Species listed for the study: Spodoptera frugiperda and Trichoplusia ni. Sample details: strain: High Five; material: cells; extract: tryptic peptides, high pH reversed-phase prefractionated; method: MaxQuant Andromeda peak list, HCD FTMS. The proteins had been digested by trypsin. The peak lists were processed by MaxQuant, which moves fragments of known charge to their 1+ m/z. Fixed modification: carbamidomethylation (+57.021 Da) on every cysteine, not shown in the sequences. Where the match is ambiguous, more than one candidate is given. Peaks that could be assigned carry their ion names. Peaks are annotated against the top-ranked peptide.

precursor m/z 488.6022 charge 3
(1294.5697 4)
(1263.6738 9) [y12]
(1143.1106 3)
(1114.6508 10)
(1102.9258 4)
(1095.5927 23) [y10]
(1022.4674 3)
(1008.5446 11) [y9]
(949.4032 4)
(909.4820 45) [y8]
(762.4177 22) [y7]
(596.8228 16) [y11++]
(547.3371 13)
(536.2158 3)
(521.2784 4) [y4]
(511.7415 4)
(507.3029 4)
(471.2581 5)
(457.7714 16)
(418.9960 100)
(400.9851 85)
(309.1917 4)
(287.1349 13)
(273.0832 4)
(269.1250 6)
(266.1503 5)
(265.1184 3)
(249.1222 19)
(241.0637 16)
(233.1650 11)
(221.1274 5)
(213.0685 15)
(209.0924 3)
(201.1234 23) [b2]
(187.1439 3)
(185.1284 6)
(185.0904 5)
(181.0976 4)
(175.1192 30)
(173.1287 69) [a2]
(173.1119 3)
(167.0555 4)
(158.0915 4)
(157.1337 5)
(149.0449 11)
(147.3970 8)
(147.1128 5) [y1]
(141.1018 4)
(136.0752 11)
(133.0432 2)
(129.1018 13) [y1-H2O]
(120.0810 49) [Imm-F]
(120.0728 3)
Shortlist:
* SIAPSVFGAIDMKK: 99%
Mods: none
Monoisotopic mass: 1462.7854 Da
Backbone bonds with an ion: 8 of 13
Measured neutral mass: 1462.785 Da